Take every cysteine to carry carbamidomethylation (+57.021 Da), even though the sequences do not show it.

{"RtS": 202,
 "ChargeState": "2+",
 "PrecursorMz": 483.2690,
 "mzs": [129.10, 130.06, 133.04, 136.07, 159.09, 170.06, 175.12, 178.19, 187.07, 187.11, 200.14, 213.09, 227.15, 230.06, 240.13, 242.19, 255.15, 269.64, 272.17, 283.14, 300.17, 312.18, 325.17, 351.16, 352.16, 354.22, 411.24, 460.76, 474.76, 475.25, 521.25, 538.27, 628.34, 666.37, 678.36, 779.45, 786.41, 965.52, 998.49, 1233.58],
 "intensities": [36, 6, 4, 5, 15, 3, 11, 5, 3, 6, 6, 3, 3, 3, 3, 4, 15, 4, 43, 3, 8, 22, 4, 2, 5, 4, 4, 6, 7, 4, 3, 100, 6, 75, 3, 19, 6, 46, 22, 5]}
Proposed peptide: WLKPEHR
Conf.: confident
Molecular formula: C45H68N14O10
Calculated mass: 964.5243 Da
Error: -0.9 ppm
Intensity explained: 69%
Bonds covered: 5 of 6
Precursor neutral mass: 964.523 Da
Residues the ladder does not order: P4-E5
Assigned peaks: 175.12 -> y1, 312.18 -> y2, 538.27 -> y4, 269.64 -> y4 2+, 666.37 -> y5, 779.45 -> y6, 300.17 -> b2, 521.25 -> y4-NH3, 325.17 -> y5-NH3 2+, 411.24 -> b3-NH3, 272.17 -> a2, 474.76 -> prec-NH3 2+, 965.52 -> prec, 242.19 -> internal-LK, 159.09 -> imm W

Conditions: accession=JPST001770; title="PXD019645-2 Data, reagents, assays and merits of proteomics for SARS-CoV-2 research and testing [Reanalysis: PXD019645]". Enzymatic digestion was performed using trypsin. Which instrument? Orbitrap Fusion Lumos.